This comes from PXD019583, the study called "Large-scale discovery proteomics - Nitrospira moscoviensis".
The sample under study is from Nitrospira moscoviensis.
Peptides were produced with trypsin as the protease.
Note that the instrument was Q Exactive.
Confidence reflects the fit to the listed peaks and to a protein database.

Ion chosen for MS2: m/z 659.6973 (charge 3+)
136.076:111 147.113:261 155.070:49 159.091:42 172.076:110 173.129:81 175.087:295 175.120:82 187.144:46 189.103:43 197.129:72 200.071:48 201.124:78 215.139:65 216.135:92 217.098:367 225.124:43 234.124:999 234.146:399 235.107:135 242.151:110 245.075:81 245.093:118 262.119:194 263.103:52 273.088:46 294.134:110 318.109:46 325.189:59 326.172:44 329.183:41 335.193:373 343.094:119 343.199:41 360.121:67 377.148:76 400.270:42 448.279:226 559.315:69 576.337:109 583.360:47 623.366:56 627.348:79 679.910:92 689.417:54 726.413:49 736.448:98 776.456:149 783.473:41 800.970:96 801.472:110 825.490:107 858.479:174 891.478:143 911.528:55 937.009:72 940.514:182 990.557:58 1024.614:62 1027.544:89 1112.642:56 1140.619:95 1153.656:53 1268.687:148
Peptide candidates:
1. NFDELLRVVDSLQLTSK 0.99
Mods: none; Molecular formula: C87H145N23O29; Calculated mass: 1976.0579 Da; Precursor neutral mass: 1976.070 Da
Fragment ions:
  147.113 y1
  234.146 y2
  335.193 y3
  448.279 y4
  576.337 y5
  689.417 y6
  776.456 y7
  891.478 y8
  990.557 y9
  623.366 y11^2
  679.910 y12^2
  736.448 y13^2
  800.970 y14^2
  858.479 y15^2
  262.119 b2
  377.148 b3
  216.135 y2-18
  559.315 y5-17
  245.093 b2-17
  360.121 b3-17
  234.124 a2
  173.129 internal SL-28
  187.144 internal LT-28
  197.129 internal LT-18
  201.124 internal SL
  215.139 internal LT
  235.107 internal FD-28
  242.151 internal LQ
  245.075 internal DE
  263.103 internal FD
  325.189 internal QLT-18
  329.183 internal SLQ
  343.199 internal QLT
  801.472 y14^2+i